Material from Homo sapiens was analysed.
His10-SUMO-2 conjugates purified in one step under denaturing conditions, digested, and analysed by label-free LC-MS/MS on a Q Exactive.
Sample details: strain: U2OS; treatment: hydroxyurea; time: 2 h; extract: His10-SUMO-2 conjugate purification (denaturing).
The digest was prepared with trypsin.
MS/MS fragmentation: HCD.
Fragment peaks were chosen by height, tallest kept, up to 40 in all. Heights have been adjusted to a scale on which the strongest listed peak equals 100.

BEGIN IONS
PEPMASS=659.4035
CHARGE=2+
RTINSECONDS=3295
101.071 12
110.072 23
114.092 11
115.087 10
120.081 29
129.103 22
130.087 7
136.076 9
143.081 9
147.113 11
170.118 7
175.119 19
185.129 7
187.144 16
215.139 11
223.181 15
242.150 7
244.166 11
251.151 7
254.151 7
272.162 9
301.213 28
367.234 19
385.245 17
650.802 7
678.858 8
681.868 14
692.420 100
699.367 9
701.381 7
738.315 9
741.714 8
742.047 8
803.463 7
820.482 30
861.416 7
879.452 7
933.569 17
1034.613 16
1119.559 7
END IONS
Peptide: IGITLQPVALHR
P(correct): 90%
Precursor mass error: -0.3 ppm; Bonds covered: 5 of 11; Protein: YEATS domain-containing protein 2 (YEATS2, Q9ULM3); Position in protein: 1338-1349; Protein's organism: Homo sapiens; Precursor neutral mass: 1316.792 Da; Residues the ladder does not order: I1-I3, P7-H11
Ions assigned: 101.071 [imm. Q] | 110.072 [imm. H] | 175.119 [y1] | 185.129 [int. AL] | 187.144 [int. IT-CO] | 215.139 [int. IT] | 242.150 [int. LQ] | 251.151 [int. LH] | 254.151 [int. GIT-H2O] | 272.162 [int. GIT] | 367.234 [b4-H2O] | 385.245 [b4] | 692.420 [y6] | 820.482 [y7] | 933.569 [y8] | 1034.613 [y9]